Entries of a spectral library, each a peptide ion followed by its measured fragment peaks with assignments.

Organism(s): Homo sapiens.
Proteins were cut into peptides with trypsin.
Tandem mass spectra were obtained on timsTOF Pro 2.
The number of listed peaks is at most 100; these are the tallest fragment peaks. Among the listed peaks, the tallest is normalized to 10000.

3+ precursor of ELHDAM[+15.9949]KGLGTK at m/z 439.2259
[217.144, 902] | [235.143, 956] | [271.664, 1124] | [302.192, 1311] y6++ | [305.180, 961] y3
[318.193, 861] | [334.183, 863] | [344.227, 903] | [347.665, 1279] | [352.113, 908]
[356.668, 1204] | [374.912, 956] | [376.161, 1226] | [379.229, 1185] | [379.309, 1514]
[380.190, 2793] b3 | [385.821, 1017] | [398.198, 1248] | [400.829, 893] | [404.733, 1143]
[418.395, 1183] | [423.209, 1688] | [425.263, 876] | [426.198, 1256] | [426.691, 2252]
[433.899, 1071] | [449.220, 870] | [451.728, 1008] | [455.221, 885] | [465.204, 1179]
[469.242, 1002] | [472.740, 1033] | [473.253, 1656] | [475.285, 6514] y5 | [477.207, 5415] b4-H2O
[480.748, 854] | [483.256, 1026] | [492.761, 834] | [497.269, 1239] | [501.782, 999]
[505.156, 1193] | [505.272, 3374] y10-CH4SO++ | [506.373, 1232] | [510.260, 1479] | [513.274, 876]
[516.213, 872] | [527.244, 935] | [528.263, 2327] y10-H2O++ | [528.365, 1398] | [537.268, 3601] y10++
[539.276, 2023] | [542.280, 1984] | [543.388, 832] | [544.785, 1554] | [546.319, 1234]
[548.253, 10000] | [567.278, 2284] | [570.377, 991] | [576.310, 994] | [585.277, 1897] b11++
[588.356, 974] | [595.345, 1483] | [596.275, 1376] | [599.265, 925] | [603.379, 2507] y6
[604.306, 887] | [606.315, 2476] | [614.337, 1008] | [616.308, 900] | [632.295, 942]
[649.292, 1533] b6-CH4SO | [652.351, 1070] | [659.352, 955] | [661.423, 950] | [674.376, 1054]
[681.288, 1093] | [686.416, 2390] y7-CH4SO | [691.352, 1198] | [730.447, 1301] | [741.340, 873]
[748.348, 847] | [752.431, 1257] | [757.368, 1444] | [777.384, 1103] b7-CH4SO | [787.426, 1354]
[807.444, 1082] | [870.468, 1541] | [872.477, 1875] y9-CH4SO | [874.496, 954] | [876.473, 1708]
[913.539, 2866] | [928.512, 1185] | [939.566, 1415] | [963.382, 1026] | [1009.530, 2394] y10-CH4SO
[1031.565, 1490] | [1073.526, 1644] y10 | [1186.634, 3625] | [1218.561, 2791] | [1234.659, 7632]
Confidence: 99%